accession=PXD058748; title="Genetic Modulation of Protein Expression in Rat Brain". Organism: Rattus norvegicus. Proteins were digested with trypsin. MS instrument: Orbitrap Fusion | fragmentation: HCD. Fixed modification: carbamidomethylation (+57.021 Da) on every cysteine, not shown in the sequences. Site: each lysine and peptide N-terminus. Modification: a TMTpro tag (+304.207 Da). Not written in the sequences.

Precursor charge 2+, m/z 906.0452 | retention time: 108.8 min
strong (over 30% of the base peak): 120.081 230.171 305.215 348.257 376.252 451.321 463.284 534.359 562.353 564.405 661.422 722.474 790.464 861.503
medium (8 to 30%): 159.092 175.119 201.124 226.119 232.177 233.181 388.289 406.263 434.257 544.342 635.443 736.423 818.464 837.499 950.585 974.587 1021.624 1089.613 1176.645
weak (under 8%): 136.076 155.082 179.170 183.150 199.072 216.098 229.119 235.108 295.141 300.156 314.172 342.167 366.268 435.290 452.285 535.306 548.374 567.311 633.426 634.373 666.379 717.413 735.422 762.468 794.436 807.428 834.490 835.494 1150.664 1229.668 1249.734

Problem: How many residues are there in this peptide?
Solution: The peptide is 12 residues long.

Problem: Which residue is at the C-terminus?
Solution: K, that is, lysine.

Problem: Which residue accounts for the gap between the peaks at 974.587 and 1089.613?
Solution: The separation is 115.026, consistent with aspartate (D) at residue mass 115.027.

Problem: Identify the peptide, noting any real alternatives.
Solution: {"ASVVEALDSALK": "99%"}

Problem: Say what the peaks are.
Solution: y1 = 451.321, y2 = 564.405, y3 = 635.443, y4 = 722.474, y5 = 837.499, y6 = 950.585, y7 = 1021.624, y8 = 1150.664, y9 = 1249.734, b1 = 376.252, b2 = 463.284, b3 = 562.353, b4 = 661.422, b5 = 790.464, b6 = 861.503, b7 = 974.587, b8 = 1089.613, b9 = 1176.645, b3-18 = 544.342, b10-18 = 1229.668, a1 = 348.257, a2 = 435.290, a3 = 534.359, a4 = 633.426, a5 = 762.468, VE-28 internal = 201.124, VE internal = 229.119, VEA internal = 300.156, EAL internal = 314.172, intact tag = 305.215

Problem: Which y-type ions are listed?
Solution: y1, y2, y3, y4, y5, y6, y7, y8 and y9.